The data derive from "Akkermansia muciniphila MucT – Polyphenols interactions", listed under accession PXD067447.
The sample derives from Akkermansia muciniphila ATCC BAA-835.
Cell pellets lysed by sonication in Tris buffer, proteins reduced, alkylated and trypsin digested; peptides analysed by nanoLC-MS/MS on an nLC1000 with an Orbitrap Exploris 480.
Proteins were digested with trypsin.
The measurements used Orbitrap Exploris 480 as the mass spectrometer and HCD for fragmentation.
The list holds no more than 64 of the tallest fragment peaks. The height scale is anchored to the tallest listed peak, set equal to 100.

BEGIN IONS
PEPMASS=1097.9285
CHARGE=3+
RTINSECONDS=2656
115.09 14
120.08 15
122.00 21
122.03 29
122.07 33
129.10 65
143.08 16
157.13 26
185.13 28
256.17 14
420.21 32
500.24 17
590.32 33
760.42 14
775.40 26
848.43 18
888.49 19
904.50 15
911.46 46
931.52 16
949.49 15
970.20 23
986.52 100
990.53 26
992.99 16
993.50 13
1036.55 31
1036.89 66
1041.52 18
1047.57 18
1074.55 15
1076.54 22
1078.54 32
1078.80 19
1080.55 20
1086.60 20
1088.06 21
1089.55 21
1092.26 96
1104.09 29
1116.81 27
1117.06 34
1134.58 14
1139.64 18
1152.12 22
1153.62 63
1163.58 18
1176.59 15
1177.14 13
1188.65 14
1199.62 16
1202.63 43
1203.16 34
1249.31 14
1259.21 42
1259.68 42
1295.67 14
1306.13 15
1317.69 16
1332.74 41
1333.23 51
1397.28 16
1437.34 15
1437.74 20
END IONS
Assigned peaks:
| m/z | ion |
|---|---|
| 120.08 | imm. F |
| 129.10 | y1-H2O |
| 157.13 | a2 |
| 185.13 | b2 |
| 256.17 | b3 |
| 420.21 | y4 |
| 500.24 | b5 |
| 590.32 | y6 |
| 760.42 | y8 |
| 775.40 | b7 |
| 888.49 | b8 |
| 986.52 | y10 |
| 990.53 | b17 2+ |
| 1036.55 | y28 3+ |
| 1036.89 | y28 3+ isotope |
| 1088.06 | y20 2+ |
| 1092.26 | p-NH3 3+ |
| 1104.09 | b19 2+ |
| 1152.12 | y21 2+ |
| 1153.62 | b20 2+ |
| 1199.62 | y12 |
| 1202.63 | y22 2+ |
| 1259.21 | y23 2+ |
| 1295.67 | y13-NH3 |
| 1332.74 | y24 2+ |
Putative peptide: AIAEDKFLTKMVFRSLELNVPEGIGLSGEK - confident
Mods: none; Molecular formula: C148H243N37O45S; Calculated monoisotopic mass: 3290.7584 Da; Explained intensity: 52%; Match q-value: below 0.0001; From protein: ATP-grasp domain-containing protein (Amuc_0730, B2UQ32); Protein's organism: Akkermansia muciniphila; Neutral mass: 3290.764 Da; Residues the ladder does not order: A1-I2, E4-D5, M11-E17, P21-E22, G23-I24, G25-L26, S27-K30